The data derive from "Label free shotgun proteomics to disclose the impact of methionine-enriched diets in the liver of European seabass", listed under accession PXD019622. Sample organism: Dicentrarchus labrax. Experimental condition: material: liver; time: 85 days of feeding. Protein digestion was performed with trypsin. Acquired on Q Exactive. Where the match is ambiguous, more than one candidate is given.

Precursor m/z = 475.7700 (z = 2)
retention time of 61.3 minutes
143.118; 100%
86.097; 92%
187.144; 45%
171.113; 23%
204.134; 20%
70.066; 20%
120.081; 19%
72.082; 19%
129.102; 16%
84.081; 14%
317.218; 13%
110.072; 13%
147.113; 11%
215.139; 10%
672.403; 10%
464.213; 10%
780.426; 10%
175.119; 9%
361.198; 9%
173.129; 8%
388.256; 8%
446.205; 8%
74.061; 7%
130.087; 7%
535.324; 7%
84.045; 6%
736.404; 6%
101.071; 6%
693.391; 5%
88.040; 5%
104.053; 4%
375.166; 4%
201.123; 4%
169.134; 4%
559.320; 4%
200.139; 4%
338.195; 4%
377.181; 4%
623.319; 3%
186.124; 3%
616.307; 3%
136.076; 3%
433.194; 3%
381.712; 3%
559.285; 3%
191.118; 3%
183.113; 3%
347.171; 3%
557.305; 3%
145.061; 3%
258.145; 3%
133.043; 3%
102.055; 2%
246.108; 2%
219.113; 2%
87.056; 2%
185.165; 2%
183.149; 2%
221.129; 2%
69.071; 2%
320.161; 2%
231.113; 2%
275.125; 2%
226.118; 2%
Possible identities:
* GLSGTFAIGK (confidence 0.99)
Modified residues: none
Elemental formula: C43H71N11O13
Theoretical neutral mass: 949.5233 Da
Explained intensity: 63%
Backbone bonds with an ion: 7 of 9
Protein: Heterochromatin protein 1-binding protein 3 (A0A8C4NHR9)
Residues: 188-197
Species: Dicentrarchus labrax
Explained peaks: {"imm. T": 74.061, "imm. K-NH3": 84.081, "imm. L/I": 86.097, "imm. F": 120.081, "y1-H2O": 129.102, "y1-NH3": 130.087, "a2": 143.118, "internal SG": 145.061, "y1": 147.113, "b2": 171.113, "internal LS-CO": 173.129, "internal LS-H2O": 183.113, "y2-H2O": 186.124, "internal FA-CO": 191.118, "internal LS": 201.123, "y2": 204.134, "internal FA": 219.113, "internal SGT": 246.108, "b3": 258.145, "y3": 317.218, "internal TFA": 320.161, "y7-H2O(2+)": 338.195, "internal GTFA": 377.181, "y8-H2O(2+)": 381.712, "y4": 388.256, "y5": 535.324, "b7-H2O": 616.307, "y7": 693.391, "y8": 780.426}